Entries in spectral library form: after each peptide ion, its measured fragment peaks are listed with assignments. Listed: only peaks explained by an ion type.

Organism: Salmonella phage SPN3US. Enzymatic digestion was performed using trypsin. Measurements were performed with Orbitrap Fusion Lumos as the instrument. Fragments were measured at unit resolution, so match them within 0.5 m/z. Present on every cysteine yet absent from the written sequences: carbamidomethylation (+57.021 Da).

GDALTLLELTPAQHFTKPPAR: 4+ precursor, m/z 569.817
145.20	5 = a2
173.21	11 = b2
175.22	7 = y1
244.21	29 = b3
343.29	6 = y3
417.51	31 = y11 3+
440.36	37 = y4
441.38	9 = y4 iso1
553.34	11 = b6-H2O
577.12	13 = y10 2+
616.57	18 = y11-H2O 2+
625.43	100 = y11 2+
669.42	10 = y6
670.38	3 = y6 iso1
675.90	26 = y12 2+
723.72	9 = y13-H2O 2+
732.47	20 = y13 2+
788.22	16 = y14-H2O 2+
796.89	20 = y14 2+
813.43	3 = b8
816.54	10 = y7
817.50	4 = y7 iso1
853.46	15 = y15 2+
926.52	17 = b9
927.45	6 = b9 iso1
953.58	8 = y8
954.57	3 = y8 iso1
Estimated confidence: high, 99%

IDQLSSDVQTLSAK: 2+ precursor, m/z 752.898
129.08	90 = y1-H2O
147.13	77 = y1
201.13	41 = a2
229.17	41 = b2
305.18	34 = y3
329.25	29 = a3
339.23	23 = b3-H2O
340.22	29 = b3-NH3
357.17	100 = b3
418.16	25 = y4
519.37	29 = y5
539.26	25 = b5-H2O
647.36	36 = y6
743.68	40 = precursor-H2O 2+
746.42	35 = y7
948.35	35 = y9
1035.45	98 = y10
1148.57	28 = y11
Estimated confidence: high, 99%